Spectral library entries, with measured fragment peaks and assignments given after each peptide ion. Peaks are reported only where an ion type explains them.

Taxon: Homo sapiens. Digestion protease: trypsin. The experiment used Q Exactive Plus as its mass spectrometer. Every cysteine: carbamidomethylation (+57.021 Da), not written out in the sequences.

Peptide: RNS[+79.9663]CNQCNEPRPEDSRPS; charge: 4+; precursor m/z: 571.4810
133.043	2	Imm-C(cam)
203.102	3	y2
271.151	51	b2
307.626	3	b5-98^2
340.172	3	b3-98
371.655	2	b6-98^2
420.642	3	b6^2
446.235	36	y4
500.203	9	b4-98
520.759	100	y9^2
576.274	16	y10-18^2
595.282	10	int PRPED
642.300	41	y11^2
722.316	30	y12^2
787.359	11	y7
Assignment confidence: firm, 99%

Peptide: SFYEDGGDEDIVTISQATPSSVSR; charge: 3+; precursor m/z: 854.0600
120.081	19	Imm-F
175.119	18	y1
183.112	11	int VT-18
201.123	7	int VT
207.112	42	a2
216.097	13	int SQ
235.106	26	b2
262.149	15	y2
265.117	7	int YE-28
287.133	4	int SQA
293.112	9	int YE
316.670	11	y6^2
398.171	8	b3
408.139	10	int YED
448.250	3	y4
632.335	100	y6
733.382	71	y7
786.405	11	y8-18
804.419	81	y8
932.476	38	y9
1001.496	24	y10-18
1019.511	80	y10
1115.368	20	b10
1132.599	16	y11
1210.460	6	b11-18
1228.467	11	b11
1233.642	27	y12
Assignment confidence: firm, 99%

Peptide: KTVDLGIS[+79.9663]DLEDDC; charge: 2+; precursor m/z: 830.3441
179.048	100	y1
201.122	7	int TV
230.150	2	b2
243.133	3	int LE
276.065	9	y2-18
294.074	35	y2
329.217	3	b3
391.091	4	y3-18
409.100	14	y3
426.234	10	b4-18
444.244	14	b4
557.327	20	b5
727.433	13	b7
911.484	23	b9-98
1024.564	15	b10-98
1268.636	10	b12-98
1383.669	9	b13-98
Assignment confidence: firm, 99%

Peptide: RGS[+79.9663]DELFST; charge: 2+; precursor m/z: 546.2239
189.087	59	y2-18
207.099	45	y2
235.107	13	int FS
283.150	14	b3-98
336.156	9	y3-18
398.177	30	b4-98
496.152	20	b4
527.219	37	b5-98
625.195	74	b5
640.304	64	b6-98
710.284	40	a6
738.279	100	b6
787.372	61	b7-98
885.347	29	b7
Assignment confidence: firm, 99%

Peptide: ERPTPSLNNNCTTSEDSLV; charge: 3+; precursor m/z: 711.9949
133.043	16	Imm-C(cam)
167.081	24	int PS-18
171.077	43	int TS-18
173.128	30	int SL-28
185.092	35	int PS
189.087	29	int TS
201.123	22	int SL
217.081	49	int SE
229.093	21	int NN
231.170	50	y2
269.123	71	b2-17
286.150	74	b2
314.097	45	int SED-18
332.110	26	int SED
466.241	43	b4-18
484.250	94	b4
553.766	32	b10-17^2
562.275	36	y5
633.287	49	b11-18^2
642.290	51	b11^2
650.325	46	b6-18
668.334	68	b6
684.303	16	b12-17^2
734.332	28	b13-18^2
753.424	37	a7
763.407	30	b7-18
781.421	100	b7
877.450	25	b8-18
895.463	97	b8
1106.536	24	b10-17
1123.557	68	b10
1283.577	38	b11
1366.610	29	b12-18
1384.617	37	b12
Assignment confidence: firm, 99%

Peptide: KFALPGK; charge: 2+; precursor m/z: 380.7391
120.081	11	Imm-F
127.087	9	int PG-28
129.102	69	y1-18
130.084	11	y1-17
147.112	15	y1
155.082	5	int PG
191.117	4	int FA-28
219.112	4	int FA
259.144	5	b2-17
268.165	7	int LPG
276.169	1	b2
299.173	5	b6-17^2
339.202	9	int ALPG
372.226	21	precursor-17^2
396.258	10	y4-18
414.270	61	y4
468.281	6	y5-17
485.307	45	y5
597.338	4	b6-17
614.362	17	b6
632.375	100	y6
Assignment confidence: good, 90%